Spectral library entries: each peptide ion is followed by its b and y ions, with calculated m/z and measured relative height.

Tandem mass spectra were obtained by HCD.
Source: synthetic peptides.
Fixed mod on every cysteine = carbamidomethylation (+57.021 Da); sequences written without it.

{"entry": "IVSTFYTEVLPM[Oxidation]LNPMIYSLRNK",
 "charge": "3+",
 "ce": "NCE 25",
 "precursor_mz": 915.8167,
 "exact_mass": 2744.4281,
 "peak_mz": [213.160, 618.332, 780.436, 796.918, 853.460, 902.994, 941.461, 967.516, 1018.039, 1099.571, 1121.614, 1173.105, 1223.629, 1267.145, 1316.679, 1592.829],
 "i": [402, 86, 268, 953, 478, 489, 108, 204, 658, 676, 106, 309, 202, 1000, 99, 153],
 "ion": ["b_2", "y_10++", "y_6", "y_13++", "y_14++", "y_15++", "b_8", "y_16++", "y_17++", "y_18++", "y_9", "y_19++", "y_20++", "y_21++", "y_22++", "y_13"]}

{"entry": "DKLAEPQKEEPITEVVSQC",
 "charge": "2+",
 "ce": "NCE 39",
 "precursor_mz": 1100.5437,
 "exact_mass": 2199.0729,
 "peak_mz": [179.048, 244.129, 307.107, 357.213, 394.139, 428.250, 493.208, 520.275, 557.293, 584.796, 633.322, 654.346, 740.388, 782.404, 804.909, 854.444, 910.499, 1039.542, 1168.584, 1378.721, 1608.812],
 "i": [1000, 196, 120, 262, 156, 178, 21, 117, 294, 38, 56, 26, 29, 80, 31, 20, 39, 56, 167, 33, 35],
 "ion": ["y_1", "b_2", "y_2", "b_3", "y_3", "b_4", "y_4", "b_9++", "b_5", "b_10++", "b_11++", "b_6", "b_13++", "b_7", "b_14++", "b_15++", "b_8", "b_9", "b_10", "b_12", "b_14"]}

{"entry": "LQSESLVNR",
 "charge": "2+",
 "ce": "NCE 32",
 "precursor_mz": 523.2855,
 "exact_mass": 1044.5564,
 "peak_mz": [175.119, 242.150, 289.162, 329.182, 388.230, 466.743, 501.314, 588.346, 717.389, 804.421, 932.480],
 "i": [50, 217, 59, 30, 120, 16, 64, 165, 93, 1000, 59],
 "ion": ["y_1", "b_2", "y_2", "b_3", "y_3", "y_8++", "y_4", "y_5", "y_6", "y_7", "y_8"]}

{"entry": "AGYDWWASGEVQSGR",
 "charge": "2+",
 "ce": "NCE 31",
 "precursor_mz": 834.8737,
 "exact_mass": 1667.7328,
 "peak_mz": [175.119, 319.172, 407.156, 447.231, 546.299, 593.235, 732.363, 779.315, 819.396, 890.433, 1076.512, 1262.591, 1377.618],
 "i": [81, 69, 154, 94, 111, 106, 189, 55, 551, 1000, 603, 150, 64],
 "ion": ["y_1", "y_3", "b_4", "y_4", "y_5", "b_5", "y_7", "b_6", "y_8", "y_9", "y_10", "y_11", "y_12"]}

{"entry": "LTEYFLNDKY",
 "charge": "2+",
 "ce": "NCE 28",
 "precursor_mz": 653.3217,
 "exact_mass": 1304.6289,
 "peak_mz": [182.081, 215.139, 310.176, 344.182, 400.203, 425.203, 481.735, 507.245, 539.246, 546.256, 596.780, 652.330, 654.313, 767.397, 799.398, 962.462, 996.467, 1091.504, 1192.552],
 "i": [107, 444, 133, 154, 24, 118, 29, 86, 357, 31, 47, 407, 71, 25, 627, 766, 29, 1000, 532],
 "ion": ["y_1", "b_2", "y_2", "b_3", "y_6++", "y_3", "y_7++", "b_4", "y_4", "y_8++", "y_9++", "y_5", "b_5", "b_6", "y_6", "y_7", "b_8", "y_8", "y_9"]}

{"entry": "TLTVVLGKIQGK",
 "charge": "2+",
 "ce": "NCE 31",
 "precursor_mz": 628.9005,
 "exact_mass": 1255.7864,
 "peak_mz": [147.113, 204.134, 215.139, 316.187, 332.193, 372.242, 415.255, 421.777, 445.277, 471.311, 514.324, 521.835, 573.372, 578.377, 627.408, 630.393, 743.477, 842.546, 925.608, 941.614, 1042.662, 1053.667],
 "i": [82, 170, 590, 432, 146, 22, 213, 199, 141, 131, 145, 644, 103, 73, 32, 925, 899, 1000, 72, 357, 609, 42],
 "ion": ["y_1", "y_2", "b_2", "b_3", "y_3", "y_7++", "b_4", "y_8++", "y_4", "y_9++", "b_5", "y_10++", "y_5", "y_11++", "b_6", "y_6", "y_7", "y_8", "b_9", "y_9", "y_10", "b_10"]}

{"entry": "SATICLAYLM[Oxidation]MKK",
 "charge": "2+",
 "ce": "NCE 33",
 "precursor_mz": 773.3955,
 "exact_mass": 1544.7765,
 "peak_mz": [147.113, 159.076, 260.124, 275.208, 373.208, 406.248, 553.284, 587.295, 643.837, 646.323, 666.368, 694.361, 717.360, 729.880, 829.431, 900.468, 1013.552, 1173.583, 1271.583, 1286.667],
 "i": [330, 371, 1000, 175, 140, 183, 234, 279, 123, 68, 227, 235, 55, 66, 396, 897, 501, 989, 127, 171],
 "ion": ["y_1", "b_2", "b_3", "y_2", "b_4", "y_3", "y_4", "y_9++", "y_10++", "b_6", "y_5", "y_11++", "b_7", "y_12++", "y_6", "y_7", "y_8", "y_9", "b_11", "y_10"]}

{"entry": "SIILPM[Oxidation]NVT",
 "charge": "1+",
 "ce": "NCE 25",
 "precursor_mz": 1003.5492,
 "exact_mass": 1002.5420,
 "peak_mz": [201.123, 314.207, 333.177, 427.292, 480.212, 524.344, 577.265, 671.380, 690.349, 785.423, 803.433, 884.491],
 "i": [14, 78, 2, 24, 6, 8, 1000, 10, 151, 17, 33, 128],
 "ion": ["b_2", "b_3", "y_3", "b_4", "y_4", "b_5", "y_5", "b_6", "y_6", "b_7", "y_7", "b_8"]}

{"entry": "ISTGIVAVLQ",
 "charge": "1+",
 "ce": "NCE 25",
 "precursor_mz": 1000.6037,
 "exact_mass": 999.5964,
 "peak_mz": [147.076, 201.123, 260.160, 359.193, 359.229, 430.266, 472.277, 571.345, 642.382, 699.440, 741.451, 800.488, 854.535, 887.520],
 "i": [36, 12, 102, 85, 15, 117, 148, 224, 615, 14, 1000, 30, 361, 6],
 "ion": ["y_1", "b_2", "y_2", "b_4", "y_3", "y_4", "b_5", "b_6", "b_7", "y_7", "b_8", "y_8", "b_9", "y_9"]}

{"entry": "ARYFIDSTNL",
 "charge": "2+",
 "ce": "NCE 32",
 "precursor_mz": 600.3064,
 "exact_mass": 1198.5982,
 "peak_mz": [132.102, 246.145, 538.277, 651.361, 766.388, 853.420, 954.468, 1068.511],
 "i": [290, 218, 468, 477, 1000, 355, 372, 326],
 "ion": ["y_1", "y_2", "b_4", "b_5", "b_6", "b_7", "b_8", "b_9"]}